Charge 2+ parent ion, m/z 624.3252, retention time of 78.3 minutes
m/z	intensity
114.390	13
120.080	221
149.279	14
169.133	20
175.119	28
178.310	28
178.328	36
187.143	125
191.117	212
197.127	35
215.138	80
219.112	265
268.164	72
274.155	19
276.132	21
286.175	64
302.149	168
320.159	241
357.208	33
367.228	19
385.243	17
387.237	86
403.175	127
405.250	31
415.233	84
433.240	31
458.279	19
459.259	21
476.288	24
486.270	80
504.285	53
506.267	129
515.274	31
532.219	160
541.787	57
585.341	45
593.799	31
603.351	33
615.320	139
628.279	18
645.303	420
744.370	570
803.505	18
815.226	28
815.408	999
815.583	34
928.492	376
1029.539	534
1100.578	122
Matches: {"FATLAVLEC[+125.0477]R": "99%"}
Matched intensity: 93%
Bonds covered: 9 of 9
Neutral mass: 1246.636 Da
Peak labels:
- 175.119: y1
- 403.175: y2
- 532.219: y3
- 645.303: y4
- 744.370: y5
- 815.408: y6
- 928.492: y7
- 1029.539: y8
- 515.274: y8^2+
- 1100.578: y9
- 219.112: b2
- 320.159: b3
- 433.240: b4
- 504.285: b5
- 603.351: b6
- 628.279: y4-NH3
- 506.267: y8-H2O^2+
- 541.787: y9-H2O^2+
- 302.149: b3-H2O
- 415.233: b4-H2O
- 486.270: b5-H2O
- 585.341: b6-H2O
- 191.117: a2
- 405.250: a4
- 476.288: a5
- 615.320: precursor-H2O^2+
- 187.143: internal TL-CO
- 197.127: internal TL-H2O
- 215.138: internal TL
- 268.164: internal ATL-H2O
- 286.175: internal ATL
- 385.243: internal TLAV
- 120.080: F immonium

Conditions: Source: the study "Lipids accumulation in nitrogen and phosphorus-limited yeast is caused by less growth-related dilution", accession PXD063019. Species listed for the study: Yarrowia lipolytica and Rhodotorula toruloides. Recorded for this sample: strain: IFO0880; material: cells; method: label-free data-dependent acquisition, Orbitrap Fusion Lumos. Protein cleavage by trypsin. Spectra were acquired by HCD fragmentation.